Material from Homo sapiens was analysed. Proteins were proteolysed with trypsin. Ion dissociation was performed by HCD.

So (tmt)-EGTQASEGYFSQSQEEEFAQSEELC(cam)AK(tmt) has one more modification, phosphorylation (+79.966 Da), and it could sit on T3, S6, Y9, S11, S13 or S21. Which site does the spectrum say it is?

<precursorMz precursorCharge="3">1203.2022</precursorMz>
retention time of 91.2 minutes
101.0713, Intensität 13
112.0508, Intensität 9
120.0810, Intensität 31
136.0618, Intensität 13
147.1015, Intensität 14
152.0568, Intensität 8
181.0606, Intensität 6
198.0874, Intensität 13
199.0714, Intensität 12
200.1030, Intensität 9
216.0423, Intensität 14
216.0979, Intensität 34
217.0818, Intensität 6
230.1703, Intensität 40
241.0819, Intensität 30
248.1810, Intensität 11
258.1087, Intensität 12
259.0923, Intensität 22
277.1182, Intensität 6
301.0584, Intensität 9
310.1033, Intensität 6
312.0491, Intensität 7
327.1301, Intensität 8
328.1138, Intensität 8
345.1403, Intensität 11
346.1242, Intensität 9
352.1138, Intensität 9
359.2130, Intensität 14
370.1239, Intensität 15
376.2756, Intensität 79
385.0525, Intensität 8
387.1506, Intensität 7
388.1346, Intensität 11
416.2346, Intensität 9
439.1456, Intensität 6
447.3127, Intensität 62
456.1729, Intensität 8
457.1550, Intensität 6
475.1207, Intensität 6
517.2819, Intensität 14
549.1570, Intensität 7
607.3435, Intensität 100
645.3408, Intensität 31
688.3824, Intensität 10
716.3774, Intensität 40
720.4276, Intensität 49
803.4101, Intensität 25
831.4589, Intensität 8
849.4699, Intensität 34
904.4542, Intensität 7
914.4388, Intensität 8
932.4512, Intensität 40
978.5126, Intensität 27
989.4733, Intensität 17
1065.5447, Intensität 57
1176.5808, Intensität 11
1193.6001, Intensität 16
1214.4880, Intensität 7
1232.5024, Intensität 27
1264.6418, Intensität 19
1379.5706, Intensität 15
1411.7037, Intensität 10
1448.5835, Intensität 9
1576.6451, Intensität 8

Evidence: b9 at 1232.5024 and b10 at 1379.5706. Fits Y9. Does not fit S11. Ion(s) b6 at 803.4101, b7 at 932.4512 and b8 at 989.4733: match for Y9, no match for S6. The site that agrees with b9 at 1232.5024 and b10 at 1379.5706 is Y9 and not S13. Position of the modification: Y9. Written out: (tmt)-EGTQASEGY(ph)FSQSQEEEFAQSEELC(cam)AK(tmt).

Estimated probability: 0.99
Labelled peaks:
- 101.0713: Imm-Q
- 120.0810: Imm-F
- 198.0874: int SQ-H2O
- 199.0714: int SE-H2O
- 200.1030: int QA
- 216.0423: Imm-Y(ph)
- 216.0979: int SQ
- 217.0818: int SE
- 230.1703: intact tag
- 241.0819: int EE-H2O
- 258.1087: int QE
- 259.0923: int EE
- 277.1182: int EF
- 301.0584: int GY(ph)
- 327.1301: int SQE-H2O
- 328.1138: int SEE-H2O
- 345.1403: int SQE
- 346.1242: int SEE
- 359.2130: b1
- 370.1239: int EEE-H2O
- 376.2756: y1
- 387.1506: int QEE
- 388.1346: int EEE
- 416.2346: b2
- 447.3127: y2
- 517.2819: b3
- 607.3435: y3
- 645.3408: b4
- 688.3824: a5
- 716.3774: b5
- 720.4276: y4
- 803.4101: b6
- 831.4589: y5-H2O
- 849.4699: y5
- 904.4542: a7
- 914.4388: b7-H2O
- 932.4512: b7
- 978.5126: y6
- 989.4733: b8
- 1065.5447: y7
- 1176.5808: y8-NH3
- 1193.6001: y8
- 1214.4880: b9-H2O
- 1232.5024: b9
- 1264.6418: y9
- 1379.5706: b10
- 1411.7037: y10
- 1448.5835: b11-H2O
- 1576.6451: b12-H2O